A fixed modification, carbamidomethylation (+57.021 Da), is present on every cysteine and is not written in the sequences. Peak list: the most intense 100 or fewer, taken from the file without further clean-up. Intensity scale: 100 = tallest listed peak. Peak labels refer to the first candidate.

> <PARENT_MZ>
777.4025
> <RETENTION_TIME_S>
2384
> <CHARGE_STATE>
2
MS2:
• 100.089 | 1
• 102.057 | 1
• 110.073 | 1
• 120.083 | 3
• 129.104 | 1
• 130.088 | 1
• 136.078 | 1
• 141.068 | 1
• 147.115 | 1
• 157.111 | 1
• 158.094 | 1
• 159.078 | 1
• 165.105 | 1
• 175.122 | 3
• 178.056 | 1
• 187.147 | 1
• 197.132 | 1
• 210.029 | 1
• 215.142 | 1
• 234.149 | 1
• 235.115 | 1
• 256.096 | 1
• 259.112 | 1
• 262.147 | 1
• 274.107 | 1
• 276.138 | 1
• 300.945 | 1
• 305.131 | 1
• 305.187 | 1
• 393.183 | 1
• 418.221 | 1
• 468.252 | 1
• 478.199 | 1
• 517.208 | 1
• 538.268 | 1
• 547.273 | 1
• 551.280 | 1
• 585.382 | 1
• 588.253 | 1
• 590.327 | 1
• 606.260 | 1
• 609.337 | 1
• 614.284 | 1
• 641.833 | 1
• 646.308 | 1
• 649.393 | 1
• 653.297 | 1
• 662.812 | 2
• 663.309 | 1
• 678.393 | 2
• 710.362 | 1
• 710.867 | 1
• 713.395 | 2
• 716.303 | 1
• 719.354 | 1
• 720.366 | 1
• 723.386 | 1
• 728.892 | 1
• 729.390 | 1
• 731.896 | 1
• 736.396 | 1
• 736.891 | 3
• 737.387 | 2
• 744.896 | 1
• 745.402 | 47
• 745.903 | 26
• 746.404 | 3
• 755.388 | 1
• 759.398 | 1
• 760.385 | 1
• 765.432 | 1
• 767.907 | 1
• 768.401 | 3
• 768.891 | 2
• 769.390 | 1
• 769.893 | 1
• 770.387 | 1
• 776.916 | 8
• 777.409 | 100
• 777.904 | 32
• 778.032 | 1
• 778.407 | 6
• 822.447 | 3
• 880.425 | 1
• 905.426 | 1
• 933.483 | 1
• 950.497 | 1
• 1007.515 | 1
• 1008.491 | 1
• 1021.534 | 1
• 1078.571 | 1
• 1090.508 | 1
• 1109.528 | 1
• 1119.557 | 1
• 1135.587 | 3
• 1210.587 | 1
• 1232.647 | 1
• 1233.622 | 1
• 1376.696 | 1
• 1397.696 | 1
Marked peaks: imm. F = 120.08; y1-NH3 = 158.09; y1 = 175.12; y2-NH3 = 305.13; b3 = 418.22; b4 = 547.27; b10-H2O²⁺ = 551.28; b6 = 719.35; prec-NH3²⁺ = 768.89; prec-NH3²⁺ iso1 = 769.39; prec-NH3²⁺ iso2 = 769.89; b8 = 905.43; y9 = 1007.52; b10 = 1119.56; b11 = 1232.65; y12 = 1397.70
Suggested sequence: RFNEATGETLLM[+15.9949]R
Match probability: 90%
Modifications: oxidation on M12
Elemental formula: C65H108N20O22S
Precursor error: +15.2 ppm
Explained intensity: 6%
Cleavages seen: 8 of 12
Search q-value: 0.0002
Organism: Brochothrix thermosphacta
Neutral mass: 1552.790 Da

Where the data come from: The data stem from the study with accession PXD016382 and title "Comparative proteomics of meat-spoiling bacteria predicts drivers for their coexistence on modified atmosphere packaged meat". Sample conditions: material: bacterial cells; medium: meat simulation medium; time: exponential growth phase. Digestion enzyme: trypsin. MS2 spectra: HCD, acquired on Q Exactive HF-X.